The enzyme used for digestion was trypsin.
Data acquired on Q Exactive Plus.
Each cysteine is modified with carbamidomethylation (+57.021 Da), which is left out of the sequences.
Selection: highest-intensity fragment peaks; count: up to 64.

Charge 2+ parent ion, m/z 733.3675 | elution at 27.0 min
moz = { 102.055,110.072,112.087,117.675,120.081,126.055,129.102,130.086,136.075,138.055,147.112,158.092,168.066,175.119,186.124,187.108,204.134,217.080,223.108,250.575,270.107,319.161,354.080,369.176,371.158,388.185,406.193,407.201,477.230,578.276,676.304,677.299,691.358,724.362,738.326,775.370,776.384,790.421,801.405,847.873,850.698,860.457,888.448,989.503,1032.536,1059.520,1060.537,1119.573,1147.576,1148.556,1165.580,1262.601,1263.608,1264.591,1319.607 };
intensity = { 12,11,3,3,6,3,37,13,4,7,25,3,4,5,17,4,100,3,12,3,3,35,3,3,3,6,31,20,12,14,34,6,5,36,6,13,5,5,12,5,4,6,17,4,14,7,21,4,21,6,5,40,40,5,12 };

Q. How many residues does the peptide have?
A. It has 14 residues.

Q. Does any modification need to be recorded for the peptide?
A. Yes, namely deamidation on N12.

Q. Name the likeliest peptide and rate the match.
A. SYRPGDVITASN[Deamidated]GK
Estimated probability: 99%

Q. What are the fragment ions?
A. 112.087 -> R-NH3 immonium, 129.102 -> y1-H2O, 130.086 -> y1-NH3, 136.075 -> Y immonium, 147.112 -> y1, 186.124 -> y2-H2O, 187.108 -> y2-NH3, 204.134 -> y2, 223.108 -> a2, 270.107 -> int(PGD), 319.161 -> y3, 369.176 -> int(PGDV), 388.185 -> b7²⁺, 406.193 -> y4, 407.201 -> b3, 477.230 -> y5, 578.276 -> y6, 676.304 -> b6, 691.358 -> y7, 724.362 -> prec-H2O²⁺, 775.370 -> b7, 790.421 -> y8, 860.457 -> a8, 888.448 -> b8, 989.503 -> b9, 1059.520 -> y11, 1060.537 -> b10, 1119.573 -> a11, 1147.576 -> b11, 1262.601 -> b12, 1263.608 -> b12 M+1, 1319.607 -> b13

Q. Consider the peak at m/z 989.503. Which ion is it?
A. The ion at m/z 989.503 is b9, corresponding to the first 9 residues (SYRPGDVIT), charge 1+.